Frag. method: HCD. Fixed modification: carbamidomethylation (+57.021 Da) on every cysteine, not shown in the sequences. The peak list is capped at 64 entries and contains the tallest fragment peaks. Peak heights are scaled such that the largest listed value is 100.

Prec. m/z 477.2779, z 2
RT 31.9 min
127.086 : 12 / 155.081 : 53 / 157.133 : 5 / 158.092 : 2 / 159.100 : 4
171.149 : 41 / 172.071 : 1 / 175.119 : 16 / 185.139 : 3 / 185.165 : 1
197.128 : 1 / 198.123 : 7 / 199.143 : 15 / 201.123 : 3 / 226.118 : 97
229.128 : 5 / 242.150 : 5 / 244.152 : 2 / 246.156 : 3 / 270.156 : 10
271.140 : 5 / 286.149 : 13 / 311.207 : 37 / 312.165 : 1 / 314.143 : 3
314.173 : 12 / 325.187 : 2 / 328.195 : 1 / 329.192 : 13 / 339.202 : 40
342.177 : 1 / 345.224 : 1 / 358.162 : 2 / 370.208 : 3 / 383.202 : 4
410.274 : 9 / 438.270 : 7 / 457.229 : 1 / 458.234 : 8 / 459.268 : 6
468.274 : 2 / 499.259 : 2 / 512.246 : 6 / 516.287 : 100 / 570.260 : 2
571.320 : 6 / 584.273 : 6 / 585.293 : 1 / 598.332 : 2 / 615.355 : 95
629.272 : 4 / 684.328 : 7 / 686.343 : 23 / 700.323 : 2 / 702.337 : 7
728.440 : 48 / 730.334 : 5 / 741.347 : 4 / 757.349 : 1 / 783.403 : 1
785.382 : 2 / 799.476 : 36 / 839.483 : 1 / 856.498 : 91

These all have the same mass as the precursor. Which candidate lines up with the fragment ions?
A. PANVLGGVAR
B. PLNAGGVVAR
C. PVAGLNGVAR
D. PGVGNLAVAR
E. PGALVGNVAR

The answer is E. b and y ions matched to peaks: 5 for A, 5 for B, 8 for C, 6 for D and 13 for E.

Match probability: 99%
Assignments:
ion	m/z
y5	516.287
b3	226.118
y6	615.355
y9	856.498
b2	155.081
y7	728.440
b4	339.202
a4	311.207
y8	799.476
y1	175.119
a2	127.086
a5	410.274
a3	198.123
b5	438.270
y4	459.268
internal VGN	271.140
internal GAL	242.150
y2-NH3	229.128
y2	246.156
internal VGNV	370.208
parent-H2O++	468.274
y5-NH3	499.259
y6-NH3	598.332
y1-NH3	158.092
y3	345.224
internal GNVA	342.177
y3-NH3	328.195
internal GN	172.071